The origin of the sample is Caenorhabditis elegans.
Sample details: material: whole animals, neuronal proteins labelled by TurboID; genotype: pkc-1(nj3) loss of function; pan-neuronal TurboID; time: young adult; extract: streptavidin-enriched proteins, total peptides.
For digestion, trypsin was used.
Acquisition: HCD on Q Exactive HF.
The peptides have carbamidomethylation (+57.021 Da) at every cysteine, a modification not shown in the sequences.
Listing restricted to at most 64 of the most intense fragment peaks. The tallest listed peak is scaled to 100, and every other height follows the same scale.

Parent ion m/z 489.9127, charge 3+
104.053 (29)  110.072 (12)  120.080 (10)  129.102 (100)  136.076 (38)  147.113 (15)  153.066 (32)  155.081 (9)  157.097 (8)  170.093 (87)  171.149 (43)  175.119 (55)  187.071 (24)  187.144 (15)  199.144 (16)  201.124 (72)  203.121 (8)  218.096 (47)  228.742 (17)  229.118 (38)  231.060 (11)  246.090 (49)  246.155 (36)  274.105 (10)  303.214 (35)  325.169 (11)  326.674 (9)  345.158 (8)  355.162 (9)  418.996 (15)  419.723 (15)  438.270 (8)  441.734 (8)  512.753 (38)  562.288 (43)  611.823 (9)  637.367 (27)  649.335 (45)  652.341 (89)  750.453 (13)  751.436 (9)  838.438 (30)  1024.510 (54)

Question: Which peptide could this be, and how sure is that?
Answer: NMVVGESVYGEKR
Confidence: 99%
Runners-up: -

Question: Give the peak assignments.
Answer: imm(M) (104.053), int(VG-CO) (129.102), imm(Y) (136.076), int(VG) (157.097), int(VV-CO) (171.149), y(1) (175.119), int(GE) (187.071), int(VV) (199.144), a(2) (218.096), b(2) (246.090), int(GES) (274.105), y(2) (303.214), y(5) 2+ (326.674), b(3) (345.158), y(7) 2+ (419.723), y(9) 2+ (512.753), y(10) 2+ (562.288), y(11) 2+ (611.823), y(5) (652.341), y(7) (838.438), y(9) (1024.510)

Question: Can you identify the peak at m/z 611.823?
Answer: What appears at m/z 611.823 is y(11) 2+, namely the last 11 residues (VVGESVYGEKR), charge 2+.